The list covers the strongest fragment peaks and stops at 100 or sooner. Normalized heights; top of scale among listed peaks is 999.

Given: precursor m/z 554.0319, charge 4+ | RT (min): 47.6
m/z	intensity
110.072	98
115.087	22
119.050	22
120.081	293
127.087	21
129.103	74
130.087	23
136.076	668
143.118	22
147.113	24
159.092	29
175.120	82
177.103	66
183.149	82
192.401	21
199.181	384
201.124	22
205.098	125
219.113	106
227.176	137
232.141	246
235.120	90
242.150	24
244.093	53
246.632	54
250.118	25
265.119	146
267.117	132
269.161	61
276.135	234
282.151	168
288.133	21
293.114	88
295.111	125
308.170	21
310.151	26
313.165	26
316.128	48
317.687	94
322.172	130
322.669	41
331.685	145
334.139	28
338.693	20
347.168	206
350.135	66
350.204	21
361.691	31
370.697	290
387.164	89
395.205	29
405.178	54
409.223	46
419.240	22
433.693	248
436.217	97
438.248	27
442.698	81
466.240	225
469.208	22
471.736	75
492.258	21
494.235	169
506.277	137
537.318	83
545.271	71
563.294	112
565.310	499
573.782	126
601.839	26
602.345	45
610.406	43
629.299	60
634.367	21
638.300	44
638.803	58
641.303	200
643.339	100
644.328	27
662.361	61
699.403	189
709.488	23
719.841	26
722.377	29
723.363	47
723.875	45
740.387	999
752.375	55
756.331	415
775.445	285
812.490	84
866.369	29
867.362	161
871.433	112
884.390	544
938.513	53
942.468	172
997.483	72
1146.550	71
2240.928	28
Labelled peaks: 110.072 = imm(H) | 120.081 = imm(F) | 129.103 = a2+ | 136.076 = imm(Y) | 175.120 = y1+ | 177.103 = int GF-CO | 201.124 = int VT | 205.098 = int GF | 219.113 = int FA | 235.120 = int PH | 265.119 = int YE-CO | 276.135 = int GFA | 293.114 = int YE | 308.170 = int HAV | 310.151 = int THA | 313.165 = y5-H2O++ | 316.128 = int EGF-H2O | 322.172 = y5++ | 331.685 = b7++ | 334.139 = int EGF | 350.135 = int YEG | 361.691 = y6-H2O++ | 370.697 = y6++ | 395.205 = b4+ | 405.178 = int EGFA | 419.240 = y3+ | 436.217 = y7++ | 438.248 = a5+ | 466.240 = b5+ | 471.736 = y8++ | 506.277 = y4+ | 537.318 = a6+ | 545.271 = y9++ | 565.310 = b6+ | 573.782 = y10++ | 629.299 = y11-H2O++ | 634.367 = a7+ | 638.300 = y11++ | 638.803 = y11++ isotope | 643.339 = y5+ | 662.361 = b7+ | 719.841 = y12++ | 722.377 = y6-H2O+ | 723.363 = y6-NH3+ | 740.387 = y6+ | 775.445 = b8+ | 871.433 = y7+ | 938.513 = b9+ | 942.468 = y8+ | 1146.550 = y10+
Sequences that fit:
1. GVTHAVPIYEGFAMPHSIMR (0.99)
Formula: C100H153N27O26S2
Calculated monoisotopic mass: 2212.0922 Da
Precursor mass error: +2.9 ppm
Share of listed intensity explained: 57%
Backbone bonds with an ion: 15 of 19
Precursor neutral mass: 2212.098 Da
Order taken from the database: G1-H4, I18-M19

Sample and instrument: Taxonomy: Homo sapiens. Fragmentation used: HCD.